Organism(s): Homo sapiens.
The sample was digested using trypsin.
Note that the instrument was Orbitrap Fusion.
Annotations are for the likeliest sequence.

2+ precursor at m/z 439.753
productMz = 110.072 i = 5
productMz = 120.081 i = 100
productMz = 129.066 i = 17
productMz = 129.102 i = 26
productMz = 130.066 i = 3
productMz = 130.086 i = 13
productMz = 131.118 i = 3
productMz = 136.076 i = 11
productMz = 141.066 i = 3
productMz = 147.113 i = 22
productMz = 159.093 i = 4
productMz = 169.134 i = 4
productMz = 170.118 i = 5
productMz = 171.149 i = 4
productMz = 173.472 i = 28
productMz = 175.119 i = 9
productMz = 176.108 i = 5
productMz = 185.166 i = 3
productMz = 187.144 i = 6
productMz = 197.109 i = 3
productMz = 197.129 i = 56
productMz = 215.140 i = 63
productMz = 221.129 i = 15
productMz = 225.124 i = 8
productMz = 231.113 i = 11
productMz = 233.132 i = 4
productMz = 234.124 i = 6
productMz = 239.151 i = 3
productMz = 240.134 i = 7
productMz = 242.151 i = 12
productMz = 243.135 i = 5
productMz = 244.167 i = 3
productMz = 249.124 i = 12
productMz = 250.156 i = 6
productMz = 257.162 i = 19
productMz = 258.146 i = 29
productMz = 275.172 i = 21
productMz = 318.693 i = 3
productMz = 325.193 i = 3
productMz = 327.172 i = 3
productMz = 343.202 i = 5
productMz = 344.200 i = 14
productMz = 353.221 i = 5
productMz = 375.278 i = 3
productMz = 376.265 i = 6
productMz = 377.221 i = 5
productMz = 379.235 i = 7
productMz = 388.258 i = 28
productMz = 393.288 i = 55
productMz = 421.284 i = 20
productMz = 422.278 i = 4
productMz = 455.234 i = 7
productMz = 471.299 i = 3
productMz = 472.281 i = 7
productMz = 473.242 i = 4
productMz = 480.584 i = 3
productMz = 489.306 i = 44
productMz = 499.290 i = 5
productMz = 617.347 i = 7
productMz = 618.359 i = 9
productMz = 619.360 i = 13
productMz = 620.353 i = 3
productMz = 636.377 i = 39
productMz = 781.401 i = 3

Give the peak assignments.
mz,ion
147.113,y1
275.172,y2
388.258,y3
489.306,y4
636.377,y5
318.693,y5^2
243.135,b2
129.102,y1-H2O
130.086,y1-NH3
257.162,y2-H2O
258.146,y2-NH3
471.299,y4-H2O
472.281,y4-NH3
618.359,y5-H2O
225.124,b2-H2O
473.242,b4-H2O
215.140,a2
221.129,internal FT-CO
231.113,internal FT-H2O
242.151,internal LQ
249.124,internal FT
343.202,internal TLQ
120.081,imm(F)

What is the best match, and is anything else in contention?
{"EIFTLQK": "99%"}

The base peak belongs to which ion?
The ion imm(F) gives the peak at m/z 120.081; it corresponds to the immonium ion of phenylalanine.

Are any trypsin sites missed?
No missed sites.